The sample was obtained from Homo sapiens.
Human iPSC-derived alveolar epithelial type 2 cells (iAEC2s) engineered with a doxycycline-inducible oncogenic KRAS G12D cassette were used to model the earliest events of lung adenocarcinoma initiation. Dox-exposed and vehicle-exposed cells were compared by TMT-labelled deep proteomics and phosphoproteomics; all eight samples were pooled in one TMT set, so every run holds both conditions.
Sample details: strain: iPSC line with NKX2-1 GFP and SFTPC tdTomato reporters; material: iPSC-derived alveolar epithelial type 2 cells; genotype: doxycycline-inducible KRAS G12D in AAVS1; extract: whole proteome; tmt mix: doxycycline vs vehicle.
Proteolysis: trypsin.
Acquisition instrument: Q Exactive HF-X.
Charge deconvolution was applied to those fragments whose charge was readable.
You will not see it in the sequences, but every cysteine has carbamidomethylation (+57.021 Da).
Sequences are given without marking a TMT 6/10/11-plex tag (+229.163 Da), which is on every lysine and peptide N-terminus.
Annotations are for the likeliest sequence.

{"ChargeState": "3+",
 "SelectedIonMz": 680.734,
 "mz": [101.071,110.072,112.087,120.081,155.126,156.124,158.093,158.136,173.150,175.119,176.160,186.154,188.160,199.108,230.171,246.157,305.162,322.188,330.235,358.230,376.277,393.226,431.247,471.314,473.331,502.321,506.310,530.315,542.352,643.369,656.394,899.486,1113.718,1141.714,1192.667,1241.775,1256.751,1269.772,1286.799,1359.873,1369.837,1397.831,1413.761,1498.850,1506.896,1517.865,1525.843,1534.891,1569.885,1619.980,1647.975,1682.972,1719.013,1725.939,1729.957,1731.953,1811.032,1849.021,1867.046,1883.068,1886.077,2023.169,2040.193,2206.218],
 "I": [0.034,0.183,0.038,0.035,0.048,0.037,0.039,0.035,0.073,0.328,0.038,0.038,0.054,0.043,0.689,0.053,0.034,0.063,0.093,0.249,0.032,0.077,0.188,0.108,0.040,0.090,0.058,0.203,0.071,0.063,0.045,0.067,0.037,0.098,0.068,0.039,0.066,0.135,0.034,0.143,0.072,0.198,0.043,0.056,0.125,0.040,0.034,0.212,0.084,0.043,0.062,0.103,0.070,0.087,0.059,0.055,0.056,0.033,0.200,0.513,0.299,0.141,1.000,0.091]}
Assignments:
- parent, 2040.193
- cleaved tag, 230.171
- y1, 175.119
- b1, 358.230
- b9, 1534.891
- b8, 1397.831
- immonium H, 110.072
- b7, 1269.772
- a9, 1506.896
- b2, 471.314
- y12, 1682.972
- b6, 1141.714
- a1, 330.235
- y11, 1569.885
- y3, 393.226
- a8, 1369.837
- b3, 542.352
- b11, 1719.013
- y7, 899.486
- y8, 1256.751
- y5, 643.369
- y2, 322.188
- b10, 1647.975
- y4, 506.310
- y10, 1498.850
- b4, 656.394
- a10, 1619.980
- b9-NH3, 1517.865
- a7, 1241.775
- y1-NH3, 158.093
- immonium R-NH3, 112.087
- a6, 1113.718
- immonium F, 120.081
- y2-NH3, 305.162
- immonium Q, 101.071
Shortlist:
1) QLANQKQQHLAFR, probability 99%
Calculated monoisotopic mass: 2039.1794 Da | Matched intensity: 63% | Bonds covered: 12 of 12 | Protein: Pre-rRNA-processing protein TSR1 homolog (TSR1, Q2NL82) | Residues: 235-247 | Organism: Homo sapiens | Precursor neutral mass: 2039.180 Da | Residues the ladder does not order: none